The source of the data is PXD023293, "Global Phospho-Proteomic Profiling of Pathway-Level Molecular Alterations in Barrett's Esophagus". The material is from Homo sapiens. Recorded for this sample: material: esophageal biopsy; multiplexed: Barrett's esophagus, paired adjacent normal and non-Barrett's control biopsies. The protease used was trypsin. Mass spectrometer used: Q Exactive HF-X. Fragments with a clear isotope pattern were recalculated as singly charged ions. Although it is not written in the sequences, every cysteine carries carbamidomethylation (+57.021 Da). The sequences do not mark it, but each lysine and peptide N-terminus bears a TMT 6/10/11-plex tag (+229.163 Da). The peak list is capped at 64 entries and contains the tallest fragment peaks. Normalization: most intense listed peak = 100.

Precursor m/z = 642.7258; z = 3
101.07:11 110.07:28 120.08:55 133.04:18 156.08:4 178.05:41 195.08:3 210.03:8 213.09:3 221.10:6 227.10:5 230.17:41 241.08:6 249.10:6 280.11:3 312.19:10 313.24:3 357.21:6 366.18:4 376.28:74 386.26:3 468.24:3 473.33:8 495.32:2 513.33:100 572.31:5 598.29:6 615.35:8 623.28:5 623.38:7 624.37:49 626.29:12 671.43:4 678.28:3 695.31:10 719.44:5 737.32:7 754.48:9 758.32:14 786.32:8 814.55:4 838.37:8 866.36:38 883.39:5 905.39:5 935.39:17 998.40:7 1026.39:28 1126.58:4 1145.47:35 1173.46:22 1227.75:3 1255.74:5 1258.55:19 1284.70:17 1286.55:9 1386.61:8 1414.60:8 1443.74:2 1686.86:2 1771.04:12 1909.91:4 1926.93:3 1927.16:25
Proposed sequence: GGLKPAGSEPTPK
Match probability: 0.30
Assigned peaks:
101.07 11 ?
110.07 28 ?
120.08 55 ?
133.04 18 ?
156.08 4 ?
178.05 41 ?
195.08 3 ?
210.03 8 ?
213.09 3 ?
221.10 6 ?
227.10 5 ?
230.17 41 tag ion
241.08 6 ?
249.10 6 ?
280.11 3 ?
312.19 10 ?
313.24 3 ?
357.21 6 ?
366.18 4 ?
376.28 74 y1
386.26 3 ?
468.24 3 ?
473.33 8 y2
495.32 2 ?
513.33 100 ?
572.31 5 ?
598.29 6 ?
615.35 8 ?
623.28 5 ?
623.38 7 ?
624.37 49 ?
626.29 12 ?
671.43 4 y4
678.28 3 ?
695.31 10 ?
719.44 5 ?
737.32 7 ?
754.48 9 ?
758.32 14 ?
786.32 8 ?
814.55 4 b4
838.37 8 ?
866.36 38 ?
883.39 5 ?
905.39 5 ?
935.39 17 ?
998.40 7 ?
1026.39 28 ?
1126.58 4 ?
1145.47 35 ?
1173.46 22 ?
1227.75 3 a9
1255.74 5 b9
1258.55 19 ?
1284.70 17 ?
1286.55 9 ?
1386.61 8 ?
1414.60 8 ?
1443.74 2 ?
1686.86 2 ?
1771.04 12 ?
1909.91 4 ?
1926.93 3 ?
1927.16 25 ?